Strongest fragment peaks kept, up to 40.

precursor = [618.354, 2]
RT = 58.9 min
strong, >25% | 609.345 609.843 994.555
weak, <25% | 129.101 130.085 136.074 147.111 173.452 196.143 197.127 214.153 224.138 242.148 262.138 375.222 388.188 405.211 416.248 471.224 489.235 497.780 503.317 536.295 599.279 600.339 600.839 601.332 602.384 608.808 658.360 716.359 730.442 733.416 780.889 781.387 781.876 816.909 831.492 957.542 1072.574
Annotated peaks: 129.10 is y1-H2O | 130.09 is y1-NH3 | 136.07 is imm(Y) | 147.11 is y1 | 214.15 is a2 | 224.14 is b2-H2O | 242.15 is b2 | 262.14 is y2 | 375.22 is y3 | 388.19 is b3-NH3 | 405.21 is b3 | 416.25 is y7²⁺ | 489.24 is b4-NH3 | 497.78 is y8²⁺ | 503.32 is y4 | 536.30 is b9-H2O²⁺ | 602.38 is y5 | 609.35 is precursor-H2O²⁺ | 609.84 is precursor-NH3²⁺ | 716.36 is b6-NH3 | 730.44 is y6 | 831.49 is y7 | 957.54 is b8-NH3 | 994.56 is y8 | 1072.57 is b9-NH3
Top hit: QLYTQVKIDK (high, 99%)
Modified residues: none; Chemical formula: C56H94N14O17; Matched intensity: 82%; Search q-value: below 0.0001

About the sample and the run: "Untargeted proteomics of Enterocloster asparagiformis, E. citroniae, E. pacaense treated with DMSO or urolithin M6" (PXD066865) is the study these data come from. Anaerobic cultures treated 4 h with 50 µM urolithin M6 or DMSO; cells pelleted, PBS-washed, sonicated in Tris/NaCl lysis buffer with protease inhibitors; soluble proteins analysed by untargeted LC-MS/MS on an Orbitrap Fusion. Experimental condition: material: cell lysate; treatment: vehicle (DMSO); time: 4 h. The proteins were cleaved with trypsin. Mass spectrometer: Orbitrap Fusion.